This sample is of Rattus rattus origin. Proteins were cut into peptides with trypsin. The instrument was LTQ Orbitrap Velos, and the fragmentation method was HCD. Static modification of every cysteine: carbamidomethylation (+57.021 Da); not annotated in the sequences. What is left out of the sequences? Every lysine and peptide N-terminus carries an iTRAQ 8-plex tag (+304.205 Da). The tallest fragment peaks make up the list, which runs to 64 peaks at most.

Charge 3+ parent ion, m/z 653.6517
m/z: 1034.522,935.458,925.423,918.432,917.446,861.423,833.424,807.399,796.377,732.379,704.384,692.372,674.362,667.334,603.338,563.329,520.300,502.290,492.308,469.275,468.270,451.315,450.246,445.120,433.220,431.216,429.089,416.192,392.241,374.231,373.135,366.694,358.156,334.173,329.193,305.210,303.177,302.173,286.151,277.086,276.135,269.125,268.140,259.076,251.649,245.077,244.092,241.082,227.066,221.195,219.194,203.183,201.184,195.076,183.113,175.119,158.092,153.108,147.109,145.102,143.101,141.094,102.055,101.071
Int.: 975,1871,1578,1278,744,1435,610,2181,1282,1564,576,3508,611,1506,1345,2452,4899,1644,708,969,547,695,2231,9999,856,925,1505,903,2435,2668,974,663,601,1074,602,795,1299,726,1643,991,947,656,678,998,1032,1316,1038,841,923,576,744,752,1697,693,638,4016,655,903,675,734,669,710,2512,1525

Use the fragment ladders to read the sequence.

Precursor: m/z 653.6517; charge: 3+; neutral mass: 1957.933 Da.

y ladder, read from the C-terminal end, beginning with water plus a proton (19.018):
y1 175.119: +156.101 = R
y2 303.177: +128.058 = Q
y3 450.246: +147.069 = F
y4 563.329: +113.083 = L/I
y5 692.372: +129.043 = E
y6 807.399: +115.027 = D
y7 935.458: +128.059 = Q
y8 1034.522: +99.064 = V
Gap between the last y ion and the whole peptide (MH+): 924.42 = a gap, left open

b-ion series, N-terminus onward, starting at 1.007 (a proton):
b1 392.241: +391.234 = S with the terminal +304.21
b2 520.300: +128.059 = Q
b3 667.334: +147.034 = M(+15.99)
b4 796.377: +129.043 = E
b5 925.423: +129.046 = E

The matching peptide is SQM[Oxidation]EEVQDELFQR; 1957.936 Da is its calculated mass. Note that the steps do not separate L from I.

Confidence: very high, 99%
Peak labels: {"175.119": "y1", "303.177": "y2", "450.246": "y3", "563.329": "y4", "692.372": "y5", "807.399": "y6", "935.458": "y7", "1034.522": "y8", "392.241": "b1", "520.300": "b2", "667.334": "b3", "796.377": "b4", "925.423": "b5", "158.092": "y1-NH3", "286.151": "y2-NH3", "433.220": "y3-NH3", "674.362": "y5-H2O", "917.446": "y7-H2O", "918.432": "y7-NH3", "502.290": "b2-H2O", "603.338": "b3-CH4SO", "732.379": "b4-CH4SO", "861.423": "b5-CH4SO", "492.308": "a2", "227.066": "internal DE-H2O", "244.092": "internal QD", "245.077": "internal DE", "259.076": "internal M[Oxidation]E-H2O", "276.135": "internal FQ", "277.086": "internal M[Oxidation]E", "358.156": "internal EEV", "373.135": "internal QDE", "101.071": "immonium Q", "102.055": "immonium E", "305.210": "cleaved tag"}